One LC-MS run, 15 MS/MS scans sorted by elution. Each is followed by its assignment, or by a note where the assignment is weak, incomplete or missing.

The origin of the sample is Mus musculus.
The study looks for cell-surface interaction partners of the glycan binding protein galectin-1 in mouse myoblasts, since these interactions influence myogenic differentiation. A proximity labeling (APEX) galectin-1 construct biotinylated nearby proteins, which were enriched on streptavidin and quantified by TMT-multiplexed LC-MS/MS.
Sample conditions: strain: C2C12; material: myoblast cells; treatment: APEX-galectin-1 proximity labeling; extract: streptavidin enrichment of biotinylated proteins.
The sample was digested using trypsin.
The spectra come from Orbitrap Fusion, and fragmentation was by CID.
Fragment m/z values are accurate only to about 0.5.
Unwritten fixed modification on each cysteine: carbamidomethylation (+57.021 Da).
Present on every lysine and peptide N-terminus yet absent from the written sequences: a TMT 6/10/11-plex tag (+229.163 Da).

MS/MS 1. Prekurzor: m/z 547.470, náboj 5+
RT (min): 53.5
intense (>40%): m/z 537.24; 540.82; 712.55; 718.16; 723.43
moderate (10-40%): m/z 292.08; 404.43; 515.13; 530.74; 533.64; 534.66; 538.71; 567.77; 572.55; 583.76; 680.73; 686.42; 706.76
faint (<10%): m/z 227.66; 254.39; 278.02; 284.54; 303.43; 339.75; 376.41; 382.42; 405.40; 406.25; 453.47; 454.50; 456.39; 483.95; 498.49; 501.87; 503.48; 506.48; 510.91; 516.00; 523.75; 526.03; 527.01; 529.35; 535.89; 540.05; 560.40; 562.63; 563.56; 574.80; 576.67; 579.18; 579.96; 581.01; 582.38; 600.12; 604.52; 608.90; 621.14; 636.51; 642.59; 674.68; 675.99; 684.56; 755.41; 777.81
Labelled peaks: y(2) 303.43, y(3) 404.43, y(4) 567.77, b(3) 540.82, b(18)+++ 680.73, b(19)+++ 723.43, y(3) iso1 405.40
Candidates:
* RPGAAEPSPDGTTGHTYNQYTQR: 80%
Observed mass: 2732.314 Da

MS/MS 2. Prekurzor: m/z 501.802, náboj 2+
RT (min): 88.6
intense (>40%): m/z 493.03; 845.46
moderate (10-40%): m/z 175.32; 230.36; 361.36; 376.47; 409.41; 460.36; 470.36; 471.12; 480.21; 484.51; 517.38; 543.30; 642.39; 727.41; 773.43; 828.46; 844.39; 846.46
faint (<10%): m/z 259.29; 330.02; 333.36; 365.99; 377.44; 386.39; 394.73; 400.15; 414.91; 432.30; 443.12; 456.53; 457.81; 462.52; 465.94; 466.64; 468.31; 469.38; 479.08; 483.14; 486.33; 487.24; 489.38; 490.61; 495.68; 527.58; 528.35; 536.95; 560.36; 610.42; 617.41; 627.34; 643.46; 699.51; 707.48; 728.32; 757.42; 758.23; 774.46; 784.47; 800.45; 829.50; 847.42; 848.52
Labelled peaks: y(1) 175.32, y(4) 486.33, y(5) 543.30, y(6) 642.39, b(1) 361.36, b(2) 460.36, b(3) 517.38, b(5) 727.41, b(6) 828.46, y(4)-H2O 468.31, a(1) 333.36, a(2) 432.30, a(3) 489.38, p-H2O++ 493.03, y(6) iso1 643.46, b(5) iso1 728.32, b(6) iso1 829.50
Candidates:
* MVGPLTR: 95%
Molecular formula: C41[13C]4H80N11[15N]O11S
Explained intensity: 39%
Species: Mus musculus
Observed mass: 1001.589 Da

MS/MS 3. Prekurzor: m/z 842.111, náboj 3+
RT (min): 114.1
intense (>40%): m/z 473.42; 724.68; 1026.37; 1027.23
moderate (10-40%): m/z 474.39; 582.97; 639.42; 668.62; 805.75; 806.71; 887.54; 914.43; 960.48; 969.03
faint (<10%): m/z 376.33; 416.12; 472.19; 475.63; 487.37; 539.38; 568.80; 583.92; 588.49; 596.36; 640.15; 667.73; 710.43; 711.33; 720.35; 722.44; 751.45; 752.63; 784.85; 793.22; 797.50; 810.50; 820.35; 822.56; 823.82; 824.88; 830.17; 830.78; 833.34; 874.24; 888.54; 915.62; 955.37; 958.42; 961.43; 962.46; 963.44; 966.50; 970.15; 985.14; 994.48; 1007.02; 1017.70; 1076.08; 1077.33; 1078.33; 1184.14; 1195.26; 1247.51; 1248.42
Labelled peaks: y(2) 473.42, y(3) 588.49, y(4) 751.45, y(5) 914.43, y(6) 1077.33, b(5)++ 582.97, b(6)++ 639.42, b(8)++ 724.68, b(9)++ 805.75, b(10)++ 887.54, b(11)++ 969.03, b(12)++ 1026.37, y(2) iso1 474.39, y(4) iso1 752.63, y(5) iso1 915.62, y(6) iso1 1078.33
Candidates:
* KCECQIGLYYYDPK: 99%
Molecular formula: C106[13C]12H181N22[15N]3O31S2
Explained intensity: 51%
Species: Mus musculus
Observed mass: 2523.311 Da

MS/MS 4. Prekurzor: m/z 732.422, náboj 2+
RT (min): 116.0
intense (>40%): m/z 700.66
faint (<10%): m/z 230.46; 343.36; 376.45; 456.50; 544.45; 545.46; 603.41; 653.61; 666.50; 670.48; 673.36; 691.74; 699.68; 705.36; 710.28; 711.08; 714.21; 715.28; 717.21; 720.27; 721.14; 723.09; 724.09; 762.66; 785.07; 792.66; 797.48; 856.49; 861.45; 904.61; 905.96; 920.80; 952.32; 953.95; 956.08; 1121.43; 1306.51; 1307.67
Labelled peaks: y(1) 376.45, y(3) 544.45, b(2) 456.50, b(6) 920.80, y(3) iso1 545.46
Candidates:
* LLM(ox)MGEPAK: 90%
Molecular formula: C59[13C]8H116N12[15N]2O17S2
Explained intensity: 12%
Species: Mus musculus
Observed mass: 1462.829 Da

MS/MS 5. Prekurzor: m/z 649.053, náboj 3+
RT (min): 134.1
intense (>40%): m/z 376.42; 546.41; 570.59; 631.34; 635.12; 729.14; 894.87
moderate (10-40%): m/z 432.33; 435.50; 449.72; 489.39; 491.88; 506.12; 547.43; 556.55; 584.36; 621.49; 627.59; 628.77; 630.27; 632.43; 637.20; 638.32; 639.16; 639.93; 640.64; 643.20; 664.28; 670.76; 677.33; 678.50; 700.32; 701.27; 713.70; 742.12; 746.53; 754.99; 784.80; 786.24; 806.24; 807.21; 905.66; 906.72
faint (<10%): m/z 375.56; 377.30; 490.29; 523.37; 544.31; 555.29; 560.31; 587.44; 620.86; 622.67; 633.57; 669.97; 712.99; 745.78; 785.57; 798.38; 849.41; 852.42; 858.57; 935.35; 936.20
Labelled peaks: y(1) 376.42, y(2) 489.39, y(3) 546.41, y(4) 677.33, y(6) 935.35, b(1) 587.44, b(3)++ 449.72, b(4)++ 506.12, b(5)++ 570.59, b(6)++ 635.12, b(7)++ 700.32, b(8)++ 729.14, p-H2O+++ 643.20, y(1) iso1 377.30, y(3) iso1 547.43, y(4) iso1 678.50
Candidates:
* KYFLEEMGIK: 99%
Molecular formula: C83[13C]12H152N15[15N]3O22S
Explained intensity: 43%
Species: Mus musculus
Observed mass: 1944.137 Da

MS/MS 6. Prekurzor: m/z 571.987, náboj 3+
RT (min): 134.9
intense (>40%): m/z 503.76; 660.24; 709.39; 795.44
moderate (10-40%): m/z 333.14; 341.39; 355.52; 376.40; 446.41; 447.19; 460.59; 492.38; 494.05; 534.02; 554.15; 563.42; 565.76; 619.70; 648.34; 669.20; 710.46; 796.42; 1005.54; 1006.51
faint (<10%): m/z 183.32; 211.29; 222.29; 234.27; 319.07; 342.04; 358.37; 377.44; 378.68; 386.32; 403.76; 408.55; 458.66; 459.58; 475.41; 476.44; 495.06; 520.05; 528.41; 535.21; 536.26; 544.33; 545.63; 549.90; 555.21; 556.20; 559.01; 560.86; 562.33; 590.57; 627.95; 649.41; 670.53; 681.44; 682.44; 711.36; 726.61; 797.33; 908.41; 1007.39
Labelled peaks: y(5) 648.34, y(6) 795.44, y(7) 908.41, y(8) 1005.54, y(8)++ 503.76, b(2) 386.32, b(4) 709.39, b(4)++ 355.52, b(5)++ 403.76, b(6)++ 460.59, b(7)++ 534.02, b(8)++ 590.57, b(9)++ 670.53, a(3) 544.33, y(5) iso1 649.41, b(4) iso1 710.46, y(6) iso1 796.42, y(8) iso1 1006.51
Candidates:
* GVWHPIFLCISR: 99%
Molecular formula: C78[13C]4H125N20[15N]O17S
Explained intensity: 47%
Species: Mus musculus
Observed mass: 1712.939 Da

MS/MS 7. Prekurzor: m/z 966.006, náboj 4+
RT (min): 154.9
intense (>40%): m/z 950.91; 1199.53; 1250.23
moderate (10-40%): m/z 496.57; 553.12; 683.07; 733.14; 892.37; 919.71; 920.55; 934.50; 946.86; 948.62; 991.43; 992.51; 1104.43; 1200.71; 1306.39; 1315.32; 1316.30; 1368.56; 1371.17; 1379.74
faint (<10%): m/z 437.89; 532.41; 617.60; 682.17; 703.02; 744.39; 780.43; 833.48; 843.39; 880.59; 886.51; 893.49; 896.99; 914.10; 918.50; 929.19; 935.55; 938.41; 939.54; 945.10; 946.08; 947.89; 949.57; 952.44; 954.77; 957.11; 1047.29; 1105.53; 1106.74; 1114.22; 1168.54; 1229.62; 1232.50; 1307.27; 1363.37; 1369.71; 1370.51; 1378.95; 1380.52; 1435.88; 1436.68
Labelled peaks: y(8) 992.51, y(13)++ 780.43, y(15)++ 880.59, y(21)++ 1199.53, y(23)++ 1315.32, y(25)++ 1435.88, b(8) 892.37, b(9) 991.43, b(10) 1104.43, b(22)++ 1229.62, b(25)++ 1371.17, b(8) iso1 893.49, b(10) iso1 1105.53
Candidates:
* GSSATGSDVIQMTPQEIAVSLRPGEQTTFQLQVR: 90%
Molecular formula: C162[13C]4H275N46[15N]O56S
Explained intensity: 25%
Species: Mus musculus
Observed mass: 3859.995 Da

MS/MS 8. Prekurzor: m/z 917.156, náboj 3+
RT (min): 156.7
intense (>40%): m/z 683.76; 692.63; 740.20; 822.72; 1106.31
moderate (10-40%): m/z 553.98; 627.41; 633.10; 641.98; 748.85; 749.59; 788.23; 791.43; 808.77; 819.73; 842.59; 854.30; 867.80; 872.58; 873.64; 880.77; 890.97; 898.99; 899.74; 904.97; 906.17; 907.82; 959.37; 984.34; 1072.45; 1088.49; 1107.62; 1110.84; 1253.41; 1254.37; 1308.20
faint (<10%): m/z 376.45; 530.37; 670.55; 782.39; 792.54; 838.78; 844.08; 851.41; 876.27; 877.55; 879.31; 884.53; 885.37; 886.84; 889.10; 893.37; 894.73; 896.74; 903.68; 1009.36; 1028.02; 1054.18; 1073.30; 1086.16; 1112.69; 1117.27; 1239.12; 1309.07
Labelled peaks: y(8) 1009.36, y(9) 1106.31, y(10) 1253.41, y(11)++ 683.76, b(11)++ 641.98, b(12)++ 692.63, b(13)++ 748.85, b(14)++ 822.72, b(19)++ 1110.84, b(13)-H2O++ or b(13)-NH3++ 740.20, y(10) iso1 1254.37
Candidates:
* GRPIISASASLTIFPSMFNPEER: 90%
Molecular formula: C120[13C]4H198N31[15N]O36S
Explained intensity: 39%
Species: Mus musculus
Observed mass: 2748.446 Da

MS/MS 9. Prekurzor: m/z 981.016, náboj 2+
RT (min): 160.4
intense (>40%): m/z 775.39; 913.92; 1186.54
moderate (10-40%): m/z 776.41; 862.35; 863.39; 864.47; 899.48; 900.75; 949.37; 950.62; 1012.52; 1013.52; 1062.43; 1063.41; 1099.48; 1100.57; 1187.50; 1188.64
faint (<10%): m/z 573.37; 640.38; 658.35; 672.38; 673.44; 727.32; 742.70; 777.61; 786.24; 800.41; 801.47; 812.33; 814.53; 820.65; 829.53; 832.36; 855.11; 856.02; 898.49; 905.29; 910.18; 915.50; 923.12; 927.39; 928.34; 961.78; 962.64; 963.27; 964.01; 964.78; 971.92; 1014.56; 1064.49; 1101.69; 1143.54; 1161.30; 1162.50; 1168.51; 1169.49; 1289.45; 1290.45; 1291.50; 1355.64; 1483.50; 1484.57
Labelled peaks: y(8) 775.39, y(9) 862.35, y(10) 949.37, y(11) 1062.43, b(3) 573.37, b(4) 672.38, b(5) 800.41, b(6) 899.48, b(7) 1012.52, b(8) 1099.48, b(9) 1186.54, y(12)-H2O 1143.54, b(9)-H2O 1168.51, p-H2O++ 971.92, b(4) iso1 673.44, y(8) iso1 776.41, y(9) iso1 863.39, b(7) iso1 1013.52, b(8) iso1 1100.57, b(9) iso1 1187.50
Candidates:
* EDVVQVLSSPAESSSVV: 99%
Molecular formula: C81[13C]4H142N19[15N]O32
Explained intensity: 54%
Species: Mus musculus
Observed mass: 1960.017 Da

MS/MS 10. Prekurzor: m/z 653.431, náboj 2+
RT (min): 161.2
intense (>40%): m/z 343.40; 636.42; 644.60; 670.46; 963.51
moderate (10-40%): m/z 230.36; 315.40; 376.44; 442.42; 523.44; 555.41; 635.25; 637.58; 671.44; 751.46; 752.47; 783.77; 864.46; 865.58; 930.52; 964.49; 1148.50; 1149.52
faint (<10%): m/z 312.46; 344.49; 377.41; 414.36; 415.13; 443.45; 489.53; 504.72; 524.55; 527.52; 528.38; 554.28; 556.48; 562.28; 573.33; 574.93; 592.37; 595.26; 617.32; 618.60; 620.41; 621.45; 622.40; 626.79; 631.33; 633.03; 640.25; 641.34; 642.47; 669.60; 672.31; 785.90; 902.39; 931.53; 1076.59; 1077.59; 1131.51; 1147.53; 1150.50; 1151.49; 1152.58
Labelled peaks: y(2) 489.53, y(3) 636.42, y(4) 751.46, y(5) 864.46, y(6) 963.51, b(1) 343.40, b(2) 442.42, b(3) 555.41, b(4) 670.46, b(6) 930.52, a(1) 315.40, a(2) 414.36, a(3) 527.52, y(1) or y(4)++ 376.44, p-H2O++ 644.60, b(2) iso1 443.45, b(3) iso1 556.48, y(3) iso1 637.58, b(4) iso1 671.44, y(4) iso1 752.47, y(5) iso1 865.58, b(6) iso1 931.53, y(6) iso1 964.49
Candidates:
* IVLDFLK: 95%
Molecular formula: C58[13C]8H110N10[15N]2O14
Explained intensity: 67%
Species: Mus musculus
Observed mass: 1304.847 Da

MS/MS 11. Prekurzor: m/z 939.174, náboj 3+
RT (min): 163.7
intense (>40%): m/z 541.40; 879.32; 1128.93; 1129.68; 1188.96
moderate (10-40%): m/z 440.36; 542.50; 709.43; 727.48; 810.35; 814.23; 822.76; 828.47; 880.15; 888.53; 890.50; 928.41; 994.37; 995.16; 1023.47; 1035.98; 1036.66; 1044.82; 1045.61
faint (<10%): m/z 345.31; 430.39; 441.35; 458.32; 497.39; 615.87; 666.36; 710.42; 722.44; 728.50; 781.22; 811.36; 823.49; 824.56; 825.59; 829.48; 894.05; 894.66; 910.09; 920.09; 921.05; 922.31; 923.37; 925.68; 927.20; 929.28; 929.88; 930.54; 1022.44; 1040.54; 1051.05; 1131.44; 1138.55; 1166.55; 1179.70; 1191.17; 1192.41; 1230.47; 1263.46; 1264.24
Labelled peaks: y(4) 440.36, y(5) 541.40, y(6) 727.48, y(7) 828.47, y(9) 1040.54, b(2) 430.39, b(14)++ 888.53, b(19)++ 1188.96, y(6)-H2O 709.43, y(4) iso1 441.35, y(5) iso1 542.50, y(6) iso1 728.50, y(7) iso1 829.48
Candidates:
* SIPPYNTEVTETTIVITWTPAPR: 90%
Molecular formula: C126[13C]4H204N29[15N]O39
Explained intensity: 33%
Species: Mus musculus
Observed mass: 2814.500 Da

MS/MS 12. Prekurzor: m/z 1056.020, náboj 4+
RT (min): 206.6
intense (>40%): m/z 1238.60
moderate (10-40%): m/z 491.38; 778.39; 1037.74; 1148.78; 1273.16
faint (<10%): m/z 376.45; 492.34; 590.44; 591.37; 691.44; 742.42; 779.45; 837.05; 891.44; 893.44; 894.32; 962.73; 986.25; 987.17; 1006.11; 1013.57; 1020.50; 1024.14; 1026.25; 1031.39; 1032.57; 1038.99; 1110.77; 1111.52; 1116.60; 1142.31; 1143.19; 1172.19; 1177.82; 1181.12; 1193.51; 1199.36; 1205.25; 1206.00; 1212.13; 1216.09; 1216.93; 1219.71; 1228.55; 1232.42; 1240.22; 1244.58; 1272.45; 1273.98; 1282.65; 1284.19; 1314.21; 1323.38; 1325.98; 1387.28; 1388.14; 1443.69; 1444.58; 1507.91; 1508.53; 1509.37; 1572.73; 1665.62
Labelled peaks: y(1) 376.45, y(2) 491.38, y(3) 590.44, y(4) 691.44, y(5) 778.39, y(7) 1020.50, b(13)++ 893.44, b(18)++ 1216.09, b(19)++ 1272.45, b(20)++ 1323.38, b(21)++ 1387.28, b(22)++ 1443.69, b(23)++ 1508.53, b(24)++ 1572.73, y(2) iso1 492.34, y(3) iso1 591.37, y(5) iso1 779.45
Candidates:
* VAYTEADYYHTELWMEQALTQLEEGELSTVDK: 99%
Molecular formula: C183[13C]8H288N40[15N]2O63S
Explained intensity: 28%
Species: Mus musculus
Observed mass: 4220.051 Da

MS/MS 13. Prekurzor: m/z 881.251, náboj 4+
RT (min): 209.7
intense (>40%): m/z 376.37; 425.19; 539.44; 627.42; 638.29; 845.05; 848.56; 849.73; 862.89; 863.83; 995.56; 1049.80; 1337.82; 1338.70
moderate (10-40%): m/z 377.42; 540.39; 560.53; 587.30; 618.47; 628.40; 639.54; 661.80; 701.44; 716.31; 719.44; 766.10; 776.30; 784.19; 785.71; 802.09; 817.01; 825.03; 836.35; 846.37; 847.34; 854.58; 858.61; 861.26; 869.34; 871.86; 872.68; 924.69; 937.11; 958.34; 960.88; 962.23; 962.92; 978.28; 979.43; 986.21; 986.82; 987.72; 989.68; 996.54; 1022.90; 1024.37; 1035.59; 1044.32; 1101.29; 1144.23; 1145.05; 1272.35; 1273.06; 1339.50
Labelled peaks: y(1) 376.37, y(2) 539.44, y(3) 638.29, y(5) 848.56, y(8)++ 618.47, b(5) 627.42, b(15)++ 766.10, b(17)++ 845.05, b(19)++ 937.11, b(20)++ 986.82, b(21)++ 1044.32, b(23)++ 1144.23, b(25)++ 1272.35, b(26)++ 1337.82, y(1) iso1 377.42, y(2) iso1 540.39, b(5) iso1 628.40, y(5) iso1 849.73
Candidates:
* GLGGIPPPGQSGLAVASALVDISQQMPIVYK: 90%
Molecular formula: C154[13C]8H267N37[15N]2O45S
Explained intensity: 42%
Species: Mus musculus
Observed mass: 3520.975 Da

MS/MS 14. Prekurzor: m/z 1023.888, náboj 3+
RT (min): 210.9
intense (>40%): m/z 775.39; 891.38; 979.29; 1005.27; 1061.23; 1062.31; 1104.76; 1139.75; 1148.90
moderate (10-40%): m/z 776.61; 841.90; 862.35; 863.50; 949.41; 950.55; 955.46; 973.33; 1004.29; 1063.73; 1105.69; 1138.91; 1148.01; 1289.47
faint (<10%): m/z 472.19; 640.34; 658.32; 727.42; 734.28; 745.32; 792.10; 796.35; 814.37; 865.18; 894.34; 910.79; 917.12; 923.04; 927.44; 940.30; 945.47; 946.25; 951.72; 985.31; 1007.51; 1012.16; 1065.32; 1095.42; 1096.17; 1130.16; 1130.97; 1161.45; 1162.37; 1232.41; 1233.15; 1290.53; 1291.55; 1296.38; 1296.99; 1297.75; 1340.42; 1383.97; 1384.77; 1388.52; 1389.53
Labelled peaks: y(8) 775.39, y(9) 862.35, y(10) 949.41, y(12) 1161.45, y(13) 1289.47, y(19)++ 973.33, b(14)++ 841.90, b(15)++ 891.38, b(16)++ 955.46, b(17)++ 1004.29, b(18)++ 1061.23, b(19)++ 1104.76, b(20)++ 1148.01, b(22)++ 1232.41, b(24)++ 1340.42, b(25)++ 1383.97, y(9) iso1 863.50, y(10) iso1 950.55, y(12) iso1 1162.37, y(13) iso1 1290.53
Candidates:
* VLEDALAAIGREDVVQVLSSPAESSSVV: 99%
Molecular formula: C130[13C]4H226N33[15N]O47
Explained intensity: 47%
Species: Mus musculus
Observed mass: 3068.642 Da

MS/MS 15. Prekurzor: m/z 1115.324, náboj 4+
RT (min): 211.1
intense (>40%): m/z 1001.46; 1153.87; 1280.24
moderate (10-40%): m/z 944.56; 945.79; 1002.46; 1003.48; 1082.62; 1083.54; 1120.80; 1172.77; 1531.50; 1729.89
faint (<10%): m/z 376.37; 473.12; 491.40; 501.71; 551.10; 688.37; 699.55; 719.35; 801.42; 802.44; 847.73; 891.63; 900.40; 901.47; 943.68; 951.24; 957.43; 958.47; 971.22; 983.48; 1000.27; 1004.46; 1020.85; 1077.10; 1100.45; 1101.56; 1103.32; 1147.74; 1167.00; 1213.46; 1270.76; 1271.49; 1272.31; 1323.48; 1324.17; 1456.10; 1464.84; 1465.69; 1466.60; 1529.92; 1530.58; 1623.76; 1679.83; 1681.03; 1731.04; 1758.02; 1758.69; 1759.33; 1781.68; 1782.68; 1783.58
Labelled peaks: y(1) 376.37, y(2) 491.40, y(4) 719.35, y(6) 944.56, y(7) 1001.46, y(8) 1100.45, y(9) 1213.46, y(24)+++ 971.22, b(14) 1781.68, b(25)++ 1464.84, b(28)++ 1679.83, b(30)++ 1758.02, y(7)-H2O 983.48, y(8)-H2O 1082.62, y(8)-NH3 1083.54, b(21)-H2O++ 1270.76, y(11) or b(26)++ 1530.58, y(7) iso1 1002.46, y(8) iso1 1101.56, b(14) iso1 1782.68
Candidates:
* ALGDIPLSYLCDFSPQDLHSVPSSVMWLVGPQDLDK: 90%
Molecular formula: C196[13C]8H315N45[15N]2O60S2
Explained intensity: 32%
Species: Mus musculus
Observed mass: 4457.267 Da